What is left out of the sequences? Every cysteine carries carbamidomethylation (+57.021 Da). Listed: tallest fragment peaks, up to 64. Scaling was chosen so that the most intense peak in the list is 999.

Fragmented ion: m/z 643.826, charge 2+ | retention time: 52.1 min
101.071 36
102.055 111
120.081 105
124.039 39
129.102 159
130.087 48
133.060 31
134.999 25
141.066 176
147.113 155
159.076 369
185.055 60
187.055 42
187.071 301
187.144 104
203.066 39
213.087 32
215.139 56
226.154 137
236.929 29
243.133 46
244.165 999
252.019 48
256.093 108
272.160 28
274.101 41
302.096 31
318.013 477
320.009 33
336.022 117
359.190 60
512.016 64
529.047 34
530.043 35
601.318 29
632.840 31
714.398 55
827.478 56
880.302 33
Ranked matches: {"GEDSALLELDPK": "99%"}
Modifications: none
Formula: C55H91N13O22
Calculated mass: 1285.6402 Da
From protein: Mucin-5B (MUC5B, Q9HC84)
Residues: 187-198
Species: Homo sapiens
Observed mass: 1285.637 Da
Cleavage: one end was not made by the enzyme
Order not shown by the fragments: G1-E2, S4-A5, E8-L9
Fragment matches: 147.113 -> y1, 244.165 -> y2, 359.190 -> y3, 601.318 -> y5, 714.398 -> y6, 827.478 -> y7, 187.071 -> b2, 302.096 -> b3, 129.102 -> y1-H2O, 130.087 -> y1-NH3, 226.154 -> y2-H2O, 159.076 -> a2, 274.101 -> a3, 185.055 -> internal-DS-H2O, 203.066 -> internal-DS, 213.087 -> internal-DP, 215.139 -> internal-LE-CO, 243.133 -> internal-LE, 272.160 -> internal-SAL, 102.055 -> imm. E

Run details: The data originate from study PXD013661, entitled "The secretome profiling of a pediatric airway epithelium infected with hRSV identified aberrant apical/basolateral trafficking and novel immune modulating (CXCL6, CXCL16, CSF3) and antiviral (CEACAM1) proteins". Sample organism: Homo sapiens. Experimental condition: material: well-differentiated pediatric bronchial epithelial cell culture secretome; time: 96 hours post-infection. For digestion, trypsin was used. Acquisition: HCD on Q Exactive.